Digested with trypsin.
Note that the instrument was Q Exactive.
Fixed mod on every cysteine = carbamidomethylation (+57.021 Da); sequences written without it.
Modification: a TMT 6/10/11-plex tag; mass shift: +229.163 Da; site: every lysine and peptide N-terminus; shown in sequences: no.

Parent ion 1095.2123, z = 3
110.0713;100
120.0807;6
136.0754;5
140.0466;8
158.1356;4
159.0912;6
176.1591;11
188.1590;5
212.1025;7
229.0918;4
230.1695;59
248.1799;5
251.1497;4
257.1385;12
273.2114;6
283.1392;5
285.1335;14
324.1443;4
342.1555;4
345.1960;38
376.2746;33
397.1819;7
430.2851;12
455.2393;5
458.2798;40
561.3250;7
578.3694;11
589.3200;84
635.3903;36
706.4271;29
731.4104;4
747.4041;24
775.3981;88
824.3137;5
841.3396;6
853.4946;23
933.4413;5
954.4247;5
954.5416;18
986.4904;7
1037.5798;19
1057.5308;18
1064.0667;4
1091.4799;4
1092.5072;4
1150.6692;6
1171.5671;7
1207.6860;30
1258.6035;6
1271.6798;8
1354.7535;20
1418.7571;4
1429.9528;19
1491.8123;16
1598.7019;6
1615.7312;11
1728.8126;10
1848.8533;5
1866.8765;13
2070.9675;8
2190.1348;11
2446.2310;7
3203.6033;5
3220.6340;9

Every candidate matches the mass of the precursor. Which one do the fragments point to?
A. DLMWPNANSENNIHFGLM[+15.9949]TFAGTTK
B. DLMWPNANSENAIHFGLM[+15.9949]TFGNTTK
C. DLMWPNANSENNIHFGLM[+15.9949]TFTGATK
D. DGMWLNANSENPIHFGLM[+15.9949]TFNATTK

Answer: A
Matches among the b and y ions: 19 for A, 10 for B, 17 for C and 4 for D.

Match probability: 0.99
Ions assigned: 376.2746 = y1; 578.3694 = y3; 635.3903 = y4; 706.4271 = y5; 853.4946 = y6; 954.5416 = y7; 1271.6798 = y10; 1418.7571 = y11; 345.1960 = b1; 458.2798 = b2; 589.3200 = b3; 775.3981 = b4; 986.4904 = b6; 1057.5308 = b7; 1171.5671 = b8; 1258.6035 = b9; 1615.7312 = b12; 1728.8126 = b13; 933.4413 = b14(2+); 1037.5798 = y8-CH4SO; 1150.6692 = y9-CH4SO; 1207.6860 = y10-CH4SO; 1354.7535 = y11-CH4SO; 1491.8123 = y12-CH4SO; 1598.7019 = b12-NH3; 1848.8533 = b14-NH3; 430.2851 = a2; 561.3250 = a3; 747.4041 = a4; 212.1025 = internal-PN; 229.0918 = internal-NN; 251.1497 = internal-IH; 257.1385 = internal-HF-CO; 283.1392 = internal-PNA; 285.1335 = internal-HF; 342.1555 = internal-HFG; 397.1819 = internal-PNAN; 455.2393 = internal-IHFG; 110.0713 = imm. H; 120.0807 = imm. F; 159.0912 = imm. W; 230.1695 = tag ion